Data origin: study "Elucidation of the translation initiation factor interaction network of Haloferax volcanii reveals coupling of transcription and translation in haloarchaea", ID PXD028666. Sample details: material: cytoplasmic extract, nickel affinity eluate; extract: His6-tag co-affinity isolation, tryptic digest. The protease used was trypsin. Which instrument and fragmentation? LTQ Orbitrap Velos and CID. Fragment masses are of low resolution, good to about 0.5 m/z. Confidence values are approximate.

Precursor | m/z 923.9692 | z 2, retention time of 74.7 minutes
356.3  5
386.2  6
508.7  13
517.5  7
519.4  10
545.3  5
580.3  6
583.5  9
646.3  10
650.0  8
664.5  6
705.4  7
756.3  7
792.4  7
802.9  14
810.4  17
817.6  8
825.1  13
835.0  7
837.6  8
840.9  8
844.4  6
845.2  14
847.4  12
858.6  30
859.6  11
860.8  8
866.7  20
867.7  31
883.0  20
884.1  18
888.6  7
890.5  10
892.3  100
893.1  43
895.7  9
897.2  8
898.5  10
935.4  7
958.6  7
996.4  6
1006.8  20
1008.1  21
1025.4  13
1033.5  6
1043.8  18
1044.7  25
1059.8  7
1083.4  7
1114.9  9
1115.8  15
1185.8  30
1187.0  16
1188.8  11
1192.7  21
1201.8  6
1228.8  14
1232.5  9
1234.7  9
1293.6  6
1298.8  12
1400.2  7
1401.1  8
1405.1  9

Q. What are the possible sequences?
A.
1. DM[+15.9949]GQTIAAGKVLEVNER | near certain

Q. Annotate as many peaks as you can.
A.
  858.6 y7
  1185.8 y11
  866.7 y16 2+
  1043.8 y9
  1187.0 y11 M+1
  1298.8 y12
  859.6 y7 M+1
  646.3 y5
  1114.9 y10
  650.0 y12 2+
  517.5 y4
  705.4 a7
  1201.8 b12
  844.4 b9-NH3

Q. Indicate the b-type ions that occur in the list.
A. b12.

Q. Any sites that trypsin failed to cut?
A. Missed cleavages: 1; C-terminal to K10.

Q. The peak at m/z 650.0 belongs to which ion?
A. m/z 650.0 = y12 2+; the last 12 residues (IAAGKVLEVNER), charge 2+.